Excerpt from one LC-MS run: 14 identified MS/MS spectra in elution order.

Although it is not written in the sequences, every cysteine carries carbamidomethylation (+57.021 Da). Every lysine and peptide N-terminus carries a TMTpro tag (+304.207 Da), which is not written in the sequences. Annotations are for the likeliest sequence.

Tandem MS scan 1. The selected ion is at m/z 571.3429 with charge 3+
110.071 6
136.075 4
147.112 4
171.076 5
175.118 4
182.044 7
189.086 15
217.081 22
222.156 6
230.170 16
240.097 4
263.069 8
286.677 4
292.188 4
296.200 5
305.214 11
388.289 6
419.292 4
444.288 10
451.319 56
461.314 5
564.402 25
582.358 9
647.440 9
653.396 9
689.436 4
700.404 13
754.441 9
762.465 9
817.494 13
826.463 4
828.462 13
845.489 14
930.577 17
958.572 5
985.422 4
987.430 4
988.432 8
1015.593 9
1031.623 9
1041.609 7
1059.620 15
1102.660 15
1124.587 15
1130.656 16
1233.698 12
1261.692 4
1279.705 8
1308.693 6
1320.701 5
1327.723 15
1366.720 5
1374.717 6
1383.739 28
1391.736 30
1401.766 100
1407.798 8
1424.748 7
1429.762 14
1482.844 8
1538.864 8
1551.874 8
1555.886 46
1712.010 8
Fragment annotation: 451.319: y1+, 930.577: a5+, 1130.656: b7+, 1102.660: a7+, 1059.620: b6+, 845.489: b4+, 828.462: b4-NH3+, 817.494: a4+, 700.404: b3-NH3+, 1233.698: y8-H2O+, 305.214: whole tag, 754.441: y4+, 582.358: y2+, 1031.623: a6+, 653.396: y3+, 1712.010: precursor+, 1041.609: b6-H2O+, 958.572: b5+, 461.314: b1+, 1261.692: b8+, 689.436: a3+, 286.677: b2-NH3++
Possible sequences:
- RQQQLTAMK (prob. 99%)

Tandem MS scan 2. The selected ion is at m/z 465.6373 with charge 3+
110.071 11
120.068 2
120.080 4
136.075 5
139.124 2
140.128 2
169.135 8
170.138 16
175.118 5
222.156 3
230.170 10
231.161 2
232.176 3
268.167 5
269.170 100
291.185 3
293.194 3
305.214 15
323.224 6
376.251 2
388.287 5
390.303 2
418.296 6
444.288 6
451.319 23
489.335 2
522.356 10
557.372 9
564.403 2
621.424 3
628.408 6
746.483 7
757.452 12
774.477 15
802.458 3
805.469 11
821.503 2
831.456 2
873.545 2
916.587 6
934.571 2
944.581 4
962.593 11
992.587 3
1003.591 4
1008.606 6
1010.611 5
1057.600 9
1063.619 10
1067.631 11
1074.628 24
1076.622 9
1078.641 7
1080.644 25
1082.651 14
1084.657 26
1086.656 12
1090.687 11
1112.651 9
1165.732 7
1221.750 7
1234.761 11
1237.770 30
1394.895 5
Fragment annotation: 451.319: y1+, 305.214: whole tag, 774.477: b4+, 757.452: b4-NH3+, 522.356: y2+, 557.372: b2-NH3+, 746.483: a4+, 916.587: a6+, 628.408: b3-NH3+, 323.224: b3++, 1394.895: precursor+, 944.581: b6+, 621.424: y3+, 873.545: b5+, 231.161: b1++, 821.503: y5+
Possible sequences:
- RIAEVAK (prob. 99%)

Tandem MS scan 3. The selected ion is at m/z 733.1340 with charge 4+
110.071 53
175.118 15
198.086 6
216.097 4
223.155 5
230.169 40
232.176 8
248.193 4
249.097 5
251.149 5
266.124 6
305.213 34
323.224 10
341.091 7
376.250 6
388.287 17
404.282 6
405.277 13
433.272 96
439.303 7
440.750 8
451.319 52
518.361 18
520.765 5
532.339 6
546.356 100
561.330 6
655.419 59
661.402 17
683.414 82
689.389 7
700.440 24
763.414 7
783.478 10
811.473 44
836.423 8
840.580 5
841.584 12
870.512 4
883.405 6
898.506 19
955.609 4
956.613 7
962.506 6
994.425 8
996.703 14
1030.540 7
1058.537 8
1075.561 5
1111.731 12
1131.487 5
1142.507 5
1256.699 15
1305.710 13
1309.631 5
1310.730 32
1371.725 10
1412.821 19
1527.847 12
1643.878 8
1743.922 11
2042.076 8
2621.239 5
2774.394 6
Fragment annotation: 546.356: b2+, 433.272: b1+, 683.414: b3+, 655.419: a3+, 110.071: imm H, 451.319: y1+, 811.473: b4+, 305.213: whole tag, 1412.821: y7+, 898.506: b5+, 518.361: a2+, 996.703: y3+, 405.277: a1+, 1527.847: y8+, 1111.731: y4+, 1743.922: y10+, 783.478: a4+, 1058.537: b6+, 440.750: b5-H2O++, 1030.540: a6+, 266.124: internal-HQ, 198.086: internal-QS-H2O, 223.155: internal-LH-CO, 520.765: b6-H2O++, 251.149: internal-LH, 216.097: internal-QS, 870.512: a5+
Possible sequences:
- QLHQSCQTDDGEDDLKK (prob. 99%)

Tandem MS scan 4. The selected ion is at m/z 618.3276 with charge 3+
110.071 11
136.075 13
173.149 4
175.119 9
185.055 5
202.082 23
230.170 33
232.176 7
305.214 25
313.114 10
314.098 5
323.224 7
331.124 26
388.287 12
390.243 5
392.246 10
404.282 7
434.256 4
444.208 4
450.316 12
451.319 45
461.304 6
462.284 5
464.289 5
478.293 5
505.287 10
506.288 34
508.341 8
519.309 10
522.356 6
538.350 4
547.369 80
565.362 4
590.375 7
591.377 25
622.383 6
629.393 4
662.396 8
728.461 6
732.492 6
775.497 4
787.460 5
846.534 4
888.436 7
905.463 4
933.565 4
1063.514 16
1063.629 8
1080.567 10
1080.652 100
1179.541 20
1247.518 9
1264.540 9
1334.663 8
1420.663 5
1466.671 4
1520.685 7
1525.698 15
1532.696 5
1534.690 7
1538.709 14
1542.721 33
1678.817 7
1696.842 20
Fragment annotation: 451.319: y1+, 305.214: whole tag, 136.075: imm Y, 519.309: b2+, 1334.663: y8+, 404.282: b1+, 888.436: b5-NH3+, 622.383: y3+, 905.463: b5+, 565.362: y2+
Possible sequences:
- VDDRDYYGNK (prob. 90%)

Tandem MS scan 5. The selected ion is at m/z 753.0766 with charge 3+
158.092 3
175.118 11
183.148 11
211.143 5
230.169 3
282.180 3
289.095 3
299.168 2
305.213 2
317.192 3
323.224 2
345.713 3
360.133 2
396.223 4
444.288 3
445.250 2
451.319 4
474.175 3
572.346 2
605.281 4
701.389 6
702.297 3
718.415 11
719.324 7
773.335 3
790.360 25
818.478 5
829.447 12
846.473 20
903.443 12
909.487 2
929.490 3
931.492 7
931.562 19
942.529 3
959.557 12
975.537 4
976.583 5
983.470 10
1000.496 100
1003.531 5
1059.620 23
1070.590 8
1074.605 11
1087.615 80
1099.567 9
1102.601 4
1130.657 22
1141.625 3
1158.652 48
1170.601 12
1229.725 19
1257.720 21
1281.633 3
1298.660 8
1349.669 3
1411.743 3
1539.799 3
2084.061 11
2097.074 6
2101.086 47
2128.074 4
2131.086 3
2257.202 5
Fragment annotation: 1000.496: y9+, 1087.615: b6+, 1158.652: b7+, 790.360: y7+, 1059.620: a6+, 1130.657: a7+, 1257.720: b8+, 846.473: b4+, 931.562: a5+, 1229.725: a8+, 829.447: b4-NH3+, 1170.601: y11+, 959.557: b5+, 903.443: y8+, 175.118: y1+, 718.415: b3+, 183.148: internal-PI-CO, 983.470: y9-NH3+, 1099.567: y10+, 1298.660: y12+, 1070.590: b6-NH3+, 719.324: y6+, 701.389: b3-NH3+, 818.478: a4+, 2257.202: precursor+, 211.143: internal-PI, 396.223: internal-QAVP, 605.281: y5+, 942.529: b5-NH3+, 702.297: y6-NH3+, 474.175: internal-ANCQ, 1411.743: y13+, 773.335: y7-NH3+, 1141.625: b7-NH3+, 1281.633: y12-NH3+, 282.180: internal-PIA, 1539.799: y14+, 158.092: y1-NH3+, 289.095: internal-CQ, 317.192: y3+, 360.133: internal-CQA, 572.346: b2-NH3+, 445.250: y4+, 305.213: whole tag, 299.168: internal-QAV
Possible sequences:
- RQEQIQAVPIANCQAAR (prob. 99%)

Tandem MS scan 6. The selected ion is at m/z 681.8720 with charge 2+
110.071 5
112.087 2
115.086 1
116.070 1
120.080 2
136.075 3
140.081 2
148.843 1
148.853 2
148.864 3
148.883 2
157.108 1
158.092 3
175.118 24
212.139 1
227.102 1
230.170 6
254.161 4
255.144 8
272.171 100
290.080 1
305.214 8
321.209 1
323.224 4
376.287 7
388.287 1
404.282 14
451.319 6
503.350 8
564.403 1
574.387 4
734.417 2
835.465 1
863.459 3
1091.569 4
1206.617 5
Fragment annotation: 272.171: y2+, 175.118: y1+, 404.282: b1+, 305.214: whole tag, 503.350: b2+, 255.144: y2-NH3+, 376.287: a1+, 1091.569: b7+, 574.387: b3+, 254.161: y2-H2O+, 158.092: y1-NH3+, 863.459: b5+, 734.417: b4+, 112.087: imm R-NH3, 157.108: y1-H2O+, 290.080: internal-CE, 835.465: a5+
Possible sequences:
- VVACELDPR (prob. 99%)

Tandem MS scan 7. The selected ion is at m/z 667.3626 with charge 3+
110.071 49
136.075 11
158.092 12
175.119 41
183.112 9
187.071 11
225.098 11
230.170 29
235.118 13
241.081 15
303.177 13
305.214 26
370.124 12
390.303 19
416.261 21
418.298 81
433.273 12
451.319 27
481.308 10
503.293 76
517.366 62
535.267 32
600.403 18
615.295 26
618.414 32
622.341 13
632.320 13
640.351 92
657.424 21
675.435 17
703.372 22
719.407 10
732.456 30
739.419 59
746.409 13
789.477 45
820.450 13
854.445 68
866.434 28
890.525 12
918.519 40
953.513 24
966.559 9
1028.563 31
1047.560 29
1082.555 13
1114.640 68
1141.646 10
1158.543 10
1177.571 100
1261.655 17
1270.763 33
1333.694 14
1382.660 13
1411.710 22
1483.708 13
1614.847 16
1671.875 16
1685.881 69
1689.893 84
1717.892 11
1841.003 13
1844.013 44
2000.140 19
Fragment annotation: 640.351: y6+, 418.298: b1+, 503.293: y5+, 854.445: y8+, 517.366: b2+, 739.419: y7+, 110.071: imm H, 789.477: b6+, 175.119: y1+, 918.519: b7+, 618.414: b3+, 732.456: b5+, 1047.560: b8+, 305.214: whole tag, 953.513: y9+, 416.261: y4+, 657.424: b4-H2O+, 390.303: a1+, 600.403: b3-H2O+, 1261.655: b10+, 675.435: b4+, 1082.555: y10+, 1483.708: y15+, 303.177: y3+, 1382.660: y14+, 622.341: y6-H2O+, 890.525: a7+, 158.092: y1-NH3+, 187.071: internal-GE, 225.098: internal-HS
Possible sequences:
- LVTGGGEEVDVHSLGAR (prob. 99%)

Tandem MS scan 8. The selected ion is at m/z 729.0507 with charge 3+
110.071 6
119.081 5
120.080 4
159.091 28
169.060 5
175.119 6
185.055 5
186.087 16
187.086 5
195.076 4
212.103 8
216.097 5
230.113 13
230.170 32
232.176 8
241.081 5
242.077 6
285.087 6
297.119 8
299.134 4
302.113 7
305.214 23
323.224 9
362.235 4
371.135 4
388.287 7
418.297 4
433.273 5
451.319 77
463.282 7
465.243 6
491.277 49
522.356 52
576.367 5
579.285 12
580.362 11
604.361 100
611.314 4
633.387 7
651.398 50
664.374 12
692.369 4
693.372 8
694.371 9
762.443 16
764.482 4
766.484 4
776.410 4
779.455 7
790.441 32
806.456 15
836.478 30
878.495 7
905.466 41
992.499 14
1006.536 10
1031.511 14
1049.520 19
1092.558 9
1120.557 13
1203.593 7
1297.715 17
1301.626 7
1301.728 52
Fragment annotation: 604.361: b3+, 451.319: y1+, 522.356: y2+, 651.398: y3+, 491.277: b2+, 905.466: b5+, 790.441: b4+, 836.478: y5+, 159.091: imm W, 305.214: whole tag, 1049.520: b7+, 186.087: internal-QG, 762.443: a4+, 992.499: b6+, 1031.511: b7-H2O+, 230.113: internal-TQ, 1120.557: b8+, 1092.558: a8+, 212.103: internal-TQ-H2O, 1203.593: b9-H2O+, 779.455: y4+, 633.387: y3-H2O+, 302.113: internal-WD, 463.282: a2+, 576.367: a3+, 216.097: internal-SGA, 362.235: b1+
Possible sequences:
- GELWDSGATQGQEAK (prob. 99%)

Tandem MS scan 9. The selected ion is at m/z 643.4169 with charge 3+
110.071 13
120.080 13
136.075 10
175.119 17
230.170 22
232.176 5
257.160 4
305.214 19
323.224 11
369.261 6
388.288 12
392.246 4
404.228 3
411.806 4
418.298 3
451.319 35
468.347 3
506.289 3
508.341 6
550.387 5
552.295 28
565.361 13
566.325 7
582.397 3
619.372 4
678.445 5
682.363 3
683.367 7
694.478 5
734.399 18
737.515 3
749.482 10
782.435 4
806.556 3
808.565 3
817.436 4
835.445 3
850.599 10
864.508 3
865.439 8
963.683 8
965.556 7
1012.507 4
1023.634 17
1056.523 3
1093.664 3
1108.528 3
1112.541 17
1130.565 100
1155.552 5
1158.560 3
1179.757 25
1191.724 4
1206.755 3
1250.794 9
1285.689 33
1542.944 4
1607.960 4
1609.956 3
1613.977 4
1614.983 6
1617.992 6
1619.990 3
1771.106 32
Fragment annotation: 451.319: y1+, 1179.757: b5+, 305.214: whole tag, 565.361: y2+, 749.482: y4+, 850.599: b2+, 1250.794: b6+, 963.683: b3+, 965.556: y6+, 369.261: b1++, 678.445: y3+, 1191.724: y8+, 864.508: y5+, 737.515: b1+
Possible sequences:
- KLITDALNK (prob. 99%)
Likely interfering peptide: SLNDMFVR (2+), giving 175.119: y1+, 552.295: y4+, 619.372: b3+, 734.399: b4+, 865.439: b5+, 1012.507: b6+

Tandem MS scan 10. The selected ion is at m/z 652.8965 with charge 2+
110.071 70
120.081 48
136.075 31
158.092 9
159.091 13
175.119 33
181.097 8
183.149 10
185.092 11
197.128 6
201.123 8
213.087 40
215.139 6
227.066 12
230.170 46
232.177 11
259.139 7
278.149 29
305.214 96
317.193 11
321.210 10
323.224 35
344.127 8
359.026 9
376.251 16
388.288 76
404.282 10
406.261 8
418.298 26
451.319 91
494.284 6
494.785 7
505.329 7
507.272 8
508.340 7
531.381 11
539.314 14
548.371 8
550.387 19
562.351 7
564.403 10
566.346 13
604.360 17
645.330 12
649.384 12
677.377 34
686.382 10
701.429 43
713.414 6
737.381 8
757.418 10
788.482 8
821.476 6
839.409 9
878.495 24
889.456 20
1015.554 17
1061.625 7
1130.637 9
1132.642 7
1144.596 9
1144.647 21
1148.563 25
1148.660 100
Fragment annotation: 305.214: whole tag, 701.429: y7+, 175.119: y1+, 604.360: b3+, 376.251: b1+, 158.092: y1-NH3+, 788.482: b5+, 259.139: y2-NH3+
Possible sequences:
- ALDLAAGITR (prob. 90%)

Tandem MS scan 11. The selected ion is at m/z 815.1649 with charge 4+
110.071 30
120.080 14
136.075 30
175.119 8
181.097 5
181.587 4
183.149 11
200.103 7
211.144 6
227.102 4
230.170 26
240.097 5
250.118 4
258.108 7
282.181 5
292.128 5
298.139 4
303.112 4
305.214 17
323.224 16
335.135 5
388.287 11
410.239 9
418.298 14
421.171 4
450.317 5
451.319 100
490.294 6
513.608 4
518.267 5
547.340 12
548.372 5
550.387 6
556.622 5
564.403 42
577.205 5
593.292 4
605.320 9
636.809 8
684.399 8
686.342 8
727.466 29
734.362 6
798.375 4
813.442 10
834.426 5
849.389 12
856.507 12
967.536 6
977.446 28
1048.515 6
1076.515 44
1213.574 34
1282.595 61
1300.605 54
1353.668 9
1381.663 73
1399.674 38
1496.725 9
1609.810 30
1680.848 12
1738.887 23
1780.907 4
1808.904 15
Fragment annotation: 451.319: y1+, 1381.663: b10-H2O+, 1282.595: b9-H2O+, 1300.605: b9+, 1076.515: b7+, 564.403: y2+, 1399.674: b10+, 1213.574: b8+, 136.075: imm Y, 1609.810: b12+, 110.071: imm H, 727.466: y3+, 977.446: b6+, 305.214: whole tag, 1808.904: b14+, 856.507: y4+, 1680.848: b13+, 849.389: b5+, 183.149: internal-PI-CO, 1496.725: b11+, 605.320: b3+, 410.239: internal-PIAQ, 258.108: internal-QE, 200.103: internal-AQ, 1048.515: a7+, 211.144: internal-PI, 490.294: b2+, 734.362: b4+, 967.536: y5-NH3+, 240.097: internal-QE-H2O, 282.181: internal-PIA, 292.128: internal-YQ, 335.135: internal-GNY, 303.112: internal-MGN, 1780.907: a14+, 421.171: internal-YQE
Possible sequences:
- GQDEDQVHSVPIAQMGNYQEYLK (prob. 99%)

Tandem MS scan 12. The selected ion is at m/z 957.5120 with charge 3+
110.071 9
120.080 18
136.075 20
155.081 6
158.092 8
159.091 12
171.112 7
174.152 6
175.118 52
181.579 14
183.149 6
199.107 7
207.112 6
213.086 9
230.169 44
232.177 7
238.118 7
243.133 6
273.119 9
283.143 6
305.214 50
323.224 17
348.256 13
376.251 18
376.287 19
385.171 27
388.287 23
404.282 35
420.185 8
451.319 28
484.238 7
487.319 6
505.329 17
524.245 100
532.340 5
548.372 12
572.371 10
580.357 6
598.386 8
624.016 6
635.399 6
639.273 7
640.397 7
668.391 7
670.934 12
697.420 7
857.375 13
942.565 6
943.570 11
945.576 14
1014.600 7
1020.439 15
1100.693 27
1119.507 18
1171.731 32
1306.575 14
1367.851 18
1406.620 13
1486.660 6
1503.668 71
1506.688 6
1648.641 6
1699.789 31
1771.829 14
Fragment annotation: 524.245: y4+, 1503.668: y13+, 175.118: y1+, 305.214: whole tag, 404.282: b1+, 1171.731: b5+, 1699.789: y15+, 1100.693: b4+, 385.171: internal-PTGE, 136.075: imm Y, 376.287: a1+, 120.080: imm F, 1119.507: y9+, 1367.851: b7+, 505.329: b2+, 1020.439: y8+, 1406.620: y12+, 857.375: y7+, 273.119: y2-NH3+, 420.185: y3-NH3+, 158.092: y1-NH3+, 697.420: internal-TYK, 484.238: internal-PTGEV, 668.391: b3+, 171.112: internal-PT-CO, 199.107: internal-PT, 640.397: a3+, 639.273: y5+, 487.319: b2-H2O+
Possible sequences:
- VTYKAPVPTGEVYFADSFDR (prob. 99%)

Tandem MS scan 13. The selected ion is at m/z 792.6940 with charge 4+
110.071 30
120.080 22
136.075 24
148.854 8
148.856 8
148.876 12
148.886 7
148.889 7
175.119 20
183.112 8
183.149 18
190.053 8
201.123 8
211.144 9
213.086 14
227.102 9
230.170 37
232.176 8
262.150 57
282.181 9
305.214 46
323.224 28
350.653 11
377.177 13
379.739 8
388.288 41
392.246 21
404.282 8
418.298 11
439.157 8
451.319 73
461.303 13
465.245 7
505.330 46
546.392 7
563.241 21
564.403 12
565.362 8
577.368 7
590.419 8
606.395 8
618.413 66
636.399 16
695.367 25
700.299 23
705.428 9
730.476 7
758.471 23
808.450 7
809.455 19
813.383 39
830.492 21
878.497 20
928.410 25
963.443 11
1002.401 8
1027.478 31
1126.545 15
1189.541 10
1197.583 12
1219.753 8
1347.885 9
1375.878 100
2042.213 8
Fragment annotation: 1375.878: b7+, 618.413: b3+, 262.150: y2+, 505.330: b2+, 305.214: whole tag, 813.383: y7+, 1027.478: y9+, 110.071: imm H, 928.410: y8+, 700.299: y6+, 758.471: internal-PDIK, 830.492: b5+, 392.246: b1+, 563.241: y5+, 175.119: y1+, 183.149: internal-IP-CO, 1126.545: y10+, 213.086: internal-PD, 377.177: y3+, 1197.583: y11+, 350.653: y6++, 211.144: internal-IP, 282.181: internal-PLA, 1347.885: a7+, 2042.213: b14+, 439.157: internal-HADD, 590.419: a3+, 546.392: internal-IK, 465.245: internal-VDLH
Possible sequences:
- SLIPDIKPLAGQEAVVDLHADDSR (prob. 99%)

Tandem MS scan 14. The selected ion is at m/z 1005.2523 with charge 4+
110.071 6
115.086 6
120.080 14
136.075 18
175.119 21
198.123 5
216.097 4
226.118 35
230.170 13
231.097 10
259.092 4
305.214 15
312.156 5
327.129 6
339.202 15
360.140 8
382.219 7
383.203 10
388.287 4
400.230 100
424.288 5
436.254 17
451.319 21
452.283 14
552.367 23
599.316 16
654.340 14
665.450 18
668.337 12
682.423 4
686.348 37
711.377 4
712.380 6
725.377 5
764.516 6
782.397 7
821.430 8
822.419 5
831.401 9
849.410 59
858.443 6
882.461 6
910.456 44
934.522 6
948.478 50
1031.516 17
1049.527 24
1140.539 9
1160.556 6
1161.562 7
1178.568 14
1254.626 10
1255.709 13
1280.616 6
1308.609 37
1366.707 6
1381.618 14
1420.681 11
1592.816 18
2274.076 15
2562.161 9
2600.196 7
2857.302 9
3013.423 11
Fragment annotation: 910.456: b6+, 552.367: y2+, 451.319: y1+, 665.450: y3+, 136.075: imm Y, 305.214: whole tag, 2274.076: b17+, 452.283: b1+, 654.340: b3+, 120.080: imm F, 1255.709: y8+, 2600.196: b20+, 782.397: b5+, 764.516: y4+, 1160.556: y27+++, 110.071: imm H, 327.129: internal-PND, 882.461: a6+, 725.377: b4+, 424.288: a1+
Possible sequences:
- FSDAGQPMSFVLEFHFEPNDYFTNEVLTK (prob. 90%)

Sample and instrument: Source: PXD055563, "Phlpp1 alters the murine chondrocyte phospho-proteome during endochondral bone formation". Material from Mus musculus was analysed. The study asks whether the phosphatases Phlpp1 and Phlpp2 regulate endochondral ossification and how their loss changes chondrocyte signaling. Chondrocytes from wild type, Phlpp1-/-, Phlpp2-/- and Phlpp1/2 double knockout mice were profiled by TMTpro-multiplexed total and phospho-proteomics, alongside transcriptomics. Peptides were produced with trypsin as the protease. Recorded on Orbitrap Fusion Lumos.